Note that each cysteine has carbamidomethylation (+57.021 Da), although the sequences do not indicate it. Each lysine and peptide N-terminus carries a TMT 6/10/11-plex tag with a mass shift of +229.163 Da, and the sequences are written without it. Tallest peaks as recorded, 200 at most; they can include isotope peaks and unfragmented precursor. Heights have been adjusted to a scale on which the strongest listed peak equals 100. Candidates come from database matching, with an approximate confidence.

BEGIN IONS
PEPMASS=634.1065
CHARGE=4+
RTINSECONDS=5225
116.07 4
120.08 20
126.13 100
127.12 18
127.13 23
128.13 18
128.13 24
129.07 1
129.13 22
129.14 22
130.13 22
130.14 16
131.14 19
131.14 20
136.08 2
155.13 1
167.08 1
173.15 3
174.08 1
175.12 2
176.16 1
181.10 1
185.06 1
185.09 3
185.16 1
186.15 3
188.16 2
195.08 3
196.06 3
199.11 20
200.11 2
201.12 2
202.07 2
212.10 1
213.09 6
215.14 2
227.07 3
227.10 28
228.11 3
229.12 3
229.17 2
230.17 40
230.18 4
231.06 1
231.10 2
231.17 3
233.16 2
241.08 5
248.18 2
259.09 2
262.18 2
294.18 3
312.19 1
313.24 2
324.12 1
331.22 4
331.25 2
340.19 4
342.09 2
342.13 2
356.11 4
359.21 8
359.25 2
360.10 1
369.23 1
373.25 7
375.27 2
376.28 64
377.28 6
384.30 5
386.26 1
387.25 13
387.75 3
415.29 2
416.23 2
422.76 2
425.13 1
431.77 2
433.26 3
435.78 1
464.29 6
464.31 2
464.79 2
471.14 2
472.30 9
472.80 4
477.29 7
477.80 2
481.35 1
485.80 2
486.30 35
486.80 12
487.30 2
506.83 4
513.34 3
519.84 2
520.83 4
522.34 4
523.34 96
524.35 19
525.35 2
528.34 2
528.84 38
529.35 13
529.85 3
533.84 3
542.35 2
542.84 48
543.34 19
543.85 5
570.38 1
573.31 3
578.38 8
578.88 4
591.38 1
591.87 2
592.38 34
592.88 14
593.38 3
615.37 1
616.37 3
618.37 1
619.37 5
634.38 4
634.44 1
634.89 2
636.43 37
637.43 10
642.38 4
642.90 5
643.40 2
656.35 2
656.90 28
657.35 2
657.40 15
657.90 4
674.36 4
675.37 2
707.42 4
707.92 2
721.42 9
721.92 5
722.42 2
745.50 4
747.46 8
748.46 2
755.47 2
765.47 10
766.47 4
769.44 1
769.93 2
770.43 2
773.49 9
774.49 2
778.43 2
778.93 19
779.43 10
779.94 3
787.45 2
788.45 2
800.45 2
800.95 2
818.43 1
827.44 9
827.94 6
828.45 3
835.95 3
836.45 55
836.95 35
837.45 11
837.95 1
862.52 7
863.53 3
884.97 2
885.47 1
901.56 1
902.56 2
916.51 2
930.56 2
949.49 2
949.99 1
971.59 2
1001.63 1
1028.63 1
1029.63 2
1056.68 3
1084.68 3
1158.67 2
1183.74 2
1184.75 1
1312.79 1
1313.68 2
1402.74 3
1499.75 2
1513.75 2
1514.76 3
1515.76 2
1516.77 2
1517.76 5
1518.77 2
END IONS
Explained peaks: 120.08 [imm. F] | 126.13 [reporter] | 127.12 [reporter] | 127.13 [reporter] | 128.13 [reporter] | 128.13 [reporter] | 129.13 [reporter] | 129.14 [reporter] | 130.13 [reporter] | 130.14 [reporter] | 131.14 [reporter] | 131.14 [reporter] | 181.10 [PT-H2O internal] | 185.09 [DP-CO internal] | 199.11 [PT internal] | 200.11 [PT internal M+1] | 201.12 [VE-CO internal] | 213.09 [DP internal] | 215.14 [TI internal] | 227.10 [PE internal] | 228.11 [PE internal M+1] | 229.12 [VE internal] | 230.17 [whole tag] | 231.06 [DD internal] | 231.10 [EE-CO internal] | 241.08 [EE-H2O internal] | 259.09 [EE internal] | 262.18 [y2^2] | 294.18 [PTI-H2O internal] | 312.19 [PTI internal] | 324.12 [DPE-H2O internal] | 331.22 [a1] | 340.19 [PEL internal] | 342.09 [EDD-H2O internal] | 342.13 [DPE internal] | 359.21 [b1] | 359.25 [y1-NH3] | 360.10 [EDD internal] | 376.28 [y1] | 377.28 [y1 M+1] | 387.25 [b3^2] | 387.75 [b3^2 M+1] | 415.29 [GK internal] | 416.23 [b2] | 422.76 [y5-H2O^2] | 431.77 [y5^2] | 435.78 [b4^2] | 477.29 [b5-H2O^2] | 477.80 [b5-H2O^2 M+1] | 486.30 [b5^2] | 486.80 [b5^2 M+1] | 487.30 [b5^2 M+2] | 523.34 [y2] | 524.35 [y2 M+1] | 525.35 [y2 M+2] | 533.84 [b6-H2O^2] | 542.84 [b6^2] | 543.34 [b6^2 M+1] | 543.85 [b6^2 M+2] | 592.38 [b7^2] | 592.88 [b7^2 M+1] | 593.38 [b7^2 M+2] | 636.43 [y3] | 637.43 [y3 M+1] | 656.90 [b8^2] | 657.40 [b8^2 M+1] | 657.90 [b8^2 M+2] | 721.42 [b9^2] | 721.92 [b9^2 M+1] | 722.42 [b9^2 M+2] | 745.50 [a3] | 747.46 [y4-H2O] | 748.46 [y4-H2O M+1] | 765.47 [y4] | 766.47 [y4 M+1] | 769.93 [b10-H2O^2] | 770.43 [b10-H2O^2 M+1] | 773.49 [b3] | 774.49 [b3 M+1] | 778.93 [b10^2] | 779.43 [b10^2 M+1] | 779.94 [b10^2 M+2] | 827.44 [b11-H2O^2] | 827.94 [b11-H2O^2 M+1] | 828.45 [b11-H2O^2 M+2] | 836.45 [b11^2] | 836.95 [b11^2 M+1] | 837.45 [b11^2 M+2] | 837.95 [b11^2 M+3] | 862.52 [y5] | 863.53 [y5 M+1] | 884.97 [b12^2] | 885.47 [b12^2 M+1] | 949.49 [b13^2] | 949.99 [b13^2 M+1] | 971.59 [b5] | 1056.68 [a6] | 1084.68 [b6] | 1183.74 [b7] | 1184.75 [b7 M+1] | 1312.79 [b8]
Peptide call: EGKPTIVEEDDPELFK (99%)
PTMs: only the fixed ones; Monoisotopic mass: 2532.3932 Da; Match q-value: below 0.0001; Species: Homo sapiens; Observed mass: 2532.397 Da; Residues the ladder does not order: none

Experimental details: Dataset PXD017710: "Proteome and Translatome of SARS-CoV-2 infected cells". In terms of species, the sample is from Homo sapiens. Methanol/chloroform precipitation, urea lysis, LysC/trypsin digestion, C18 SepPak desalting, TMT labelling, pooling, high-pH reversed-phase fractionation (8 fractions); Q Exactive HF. The sample: run type: fraction series; material: cells; fraction: 3. The peptides result from digestion with trypsin. Recorded with HCD fragmentation (instrument: Q Exactive HF).